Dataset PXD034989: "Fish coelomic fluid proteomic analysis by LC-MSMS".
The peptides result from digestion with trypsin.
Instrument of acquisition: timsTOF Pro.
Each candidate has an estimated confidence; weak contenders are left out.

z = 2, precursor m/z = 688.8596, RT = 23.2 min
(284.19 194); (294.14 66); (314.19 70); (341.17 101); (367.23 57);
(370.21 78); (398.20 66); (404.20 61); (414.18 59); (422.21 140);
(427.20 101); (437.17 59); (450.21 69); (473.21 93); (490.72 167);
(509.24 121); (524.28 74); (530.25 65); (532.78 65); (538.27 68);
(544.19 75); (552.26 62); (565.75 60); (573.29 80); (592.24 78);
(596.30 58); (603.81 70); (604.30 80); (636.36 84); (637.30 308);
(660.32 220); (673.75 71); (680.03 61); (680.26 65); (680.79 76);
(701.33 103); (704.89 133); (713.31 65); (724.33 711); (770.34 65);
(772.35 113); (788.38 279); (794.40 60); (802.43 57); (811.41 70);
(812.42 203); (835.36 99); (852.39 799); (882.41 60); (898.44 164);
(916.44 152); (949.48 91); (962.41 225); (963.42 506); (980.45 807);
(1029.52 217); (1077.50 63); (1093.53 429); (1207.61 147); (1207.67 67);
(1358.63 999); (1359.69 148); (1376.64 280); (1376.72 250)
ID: VALLQQSQSQM(+15.99)K
Est. probability: 99%
Modified residues: oxidation on M11
Chemical formula: C57H101N17O20S
Explained intensity: 49%
Bonds covered: 8 of 11
Measured neutral mass: 1375.705 Da
Residues whose order the peaks leave open: V1-A2, Q10-K12
Assigned peaks:
  422.21 y3
  509.24 y4
  637.30 y5
  724.33 y6
  852.39 y7
  980.45 y8
  490.72 y8^2
  1093.53 y9
  603.81 y10^2
  284.19 b3
  404.20 y3-H2O
  788.38 y7-CH4SO
  835.36 y7-NH3
  963.42 y8-NH3
  538.27 y9-H2O^2
  636.36 b6-NH3
  1376.72 precursor
  604.30 y10^2+i